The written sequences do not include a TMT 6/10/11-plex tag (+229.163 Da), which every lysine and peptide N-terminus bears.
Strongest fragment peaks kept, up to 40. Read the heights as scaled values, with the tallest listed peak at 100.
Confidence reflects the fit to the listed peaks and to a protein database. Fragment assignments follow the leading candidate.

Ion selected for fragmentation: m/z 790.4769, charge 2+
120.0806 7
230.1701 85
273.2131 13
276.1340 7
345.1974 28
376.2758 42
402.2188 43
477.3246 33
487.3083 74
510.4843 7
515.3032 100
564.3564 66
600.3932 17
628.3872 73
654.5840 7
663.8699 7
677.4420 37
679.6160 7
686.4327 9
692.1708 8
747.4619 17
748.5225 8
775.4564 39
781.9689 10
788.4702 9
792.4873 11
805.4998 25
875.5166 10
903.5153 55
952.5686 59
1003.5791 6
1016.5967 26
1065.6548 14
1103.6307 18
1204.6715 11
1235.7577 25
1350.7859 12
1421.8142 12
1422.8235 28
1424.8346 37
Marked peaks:
120.0806,F immonium
230.1701,tag ion
276.1340,int. FQ
345.1974,b(1)
376.2758,y(1)
402.2188,b(2)
477.3246,y(2)
487.3083,a(3)
515.3032,b(3)
564.3564,y(3)
600.3932,a(4)
628.3872,b(4)
677.4420,y(4)
747.4619,a(5)
775.4564,b(5)
781.9689,precursor-NH3++
788.4702,y(5)-NH3
805.4998,y(5)
875.5166,a(6)
903.5153,b(6)
952.5686,y(6)
1016.5967,b(7)
1065.6548,y(7)
1103.6307,b(8)
1204.6715,b(9)
1235.7577,y(9)
Peptide: DGLIFQLSTK
Chance of being right: 99%
Formula: C67[13C]8H124N14[15N]2O20 | Calculated mass: 1578.9387 Da | Precursor error: +0.4 ppm | Intensity explained: 85% | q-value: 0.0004 | Source protein: 2'-5' oligoadenylate synthase (OAS2, A0A8C0RU81) | Residues: 125-134 | Taxon: Canis lupus | Measured neutral mass: 1578.939 Da | Order not fixed by the main ion series: none

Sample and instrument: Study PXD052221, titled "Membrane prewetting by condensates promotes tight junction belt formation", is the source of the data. The biological source of the sample is Canis lupus familiaris. Experimental condition: strain: MDCK-II. Peptides were produced with trypsin as the protease. Spectra were acquired on Orbitrap Fusion Lumos.